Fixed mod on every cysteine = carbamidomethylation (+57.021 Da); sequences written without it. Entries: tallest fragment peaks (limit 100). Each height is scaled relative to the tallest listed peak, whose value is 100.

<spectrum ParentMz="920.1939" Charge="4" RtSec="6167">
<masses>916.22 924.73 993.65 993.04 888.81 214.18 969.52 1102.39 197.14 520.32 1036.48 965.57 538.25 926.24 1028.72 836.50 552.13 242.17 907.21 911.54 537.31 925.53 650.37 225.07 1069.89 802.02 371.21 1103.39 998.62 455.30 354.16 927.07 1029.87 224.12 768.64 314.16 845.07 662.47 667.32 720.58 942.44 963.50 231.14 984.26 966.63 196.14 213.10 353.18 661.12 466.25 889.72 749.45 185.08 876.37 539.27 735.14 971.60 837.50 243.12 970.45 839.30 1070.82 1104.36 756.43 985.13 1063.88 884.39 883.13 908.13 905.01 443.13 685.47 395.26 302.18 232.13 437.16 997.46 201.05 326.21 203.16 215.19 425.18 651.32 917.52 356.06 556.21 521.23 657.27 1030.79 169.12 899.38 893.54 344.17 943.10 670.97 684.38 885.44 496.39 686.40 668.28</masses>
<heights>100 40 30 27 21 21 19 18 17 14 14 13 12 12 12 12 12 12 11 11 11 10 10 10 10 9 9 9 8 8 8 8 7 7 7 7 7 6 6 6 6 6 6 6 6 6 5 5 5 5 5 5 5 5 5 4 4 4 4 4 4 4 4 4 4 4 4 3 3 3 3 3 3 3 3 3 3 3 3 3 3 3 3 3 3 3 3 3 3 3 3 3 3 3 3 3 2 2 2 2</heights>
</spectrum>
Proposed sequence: QLETTEAELMETVFAHPTISESMHESVLAAYGR - 99%
Chemical formula: C159H249N41O55S2; Precursor error: +2.1 ppm; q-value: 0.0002; Order not shown by the fragments: Q1-L2, T5-A7, M10-E11, T12-F14, A15-H16, P17-H24, Y31-R33
Fragment assignments: 214.18 a2 or y2-H2O, 224.12 b2-H2O, 225.07 b2-NH3, 242.17 b2, 353.18 b3-H2O, 354.16 b3-NH3, 371.21 b3, 395.26 y3, 455.30 b4-NH3, 466.25 y4, 520.32 y5-NH3, 521.23 y5-NH3 iso1, 537.31 y5, 650.37 y6, 651.32 y6 iso1, 684.38 b6-H2O, 749.45 y7, 802.02 y22+++, 836.50 y8, 837.50 y8 iso1, 884.39 b8-H2O, 888.81 y24+++, 924.73 y17++, 926.24 y25+++, 965.57 y9, 966.63 y9 iso1, 969.52 y26+++, 993.04 y18++ or y27+++, 1028.72 y19++, 1069.89 y29+++, 1102.39 y20++ or y10

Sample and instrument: The study's record names Rhizobium sp. Leaf68 and Sphingomonas sp. Leaf257. Proteolysis was carried out with trypsin. Measured on Orbitrap Fusion (HCD). MS2 resolution: low (0.5 m/z tolerance).